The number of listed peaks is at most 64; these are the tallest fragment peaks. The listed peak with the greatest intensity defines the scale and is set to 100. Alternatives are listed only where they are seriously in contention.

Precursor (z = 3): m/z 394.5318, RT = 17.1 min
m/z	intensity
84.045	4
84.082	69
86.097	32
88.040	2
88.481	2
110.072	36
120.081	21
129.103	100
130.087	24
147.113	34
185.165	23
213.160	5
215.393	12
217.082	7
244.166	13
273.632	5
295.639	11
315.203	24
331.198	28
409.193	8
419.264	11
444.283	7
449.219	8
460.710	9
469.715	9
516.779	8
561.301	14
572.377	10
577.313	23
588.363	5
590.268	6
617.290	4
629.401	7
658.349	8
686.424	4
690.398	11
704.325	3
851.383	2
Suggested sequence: HRDHSAFSPK, high, 99%
Molecular formula: C51H76N18O15
Calculated mass: 1180.5738 Da
Precursor error: -0.2 ppm
Share of listed intensity explained: 59%
Bonds covered: 6 of 9
Species: Mus musculus
Precursor neutral mass: 1180.574 Da
Order not fixed by the main ion series: H1-D3, S5-A6
Marked peaks:
ion	m/z
y1-H2O	129.103
imm. K-NH3	84.082
imm. H	110.072
y1	147.113
y3	331.198
y1-NH3	130.087
imm. F	120.081
y2	244.166
b8-H2O^2	460.710
b8^2	469.715
b3	409.193
b4^2	273.632
b6	704.325
imm. D	88.040

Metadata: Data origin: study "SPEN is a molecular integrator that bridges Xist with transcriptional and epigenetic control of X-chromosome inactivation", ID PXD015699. Source organism: Mus musculus. The sample: material: nuclear extract; extract: GFP-trap immunoprecipitate. Proteolysis was carried out with trypsin. The mass spectrometer used was Q Exactive HF-X, with HCD as the fragmentation method.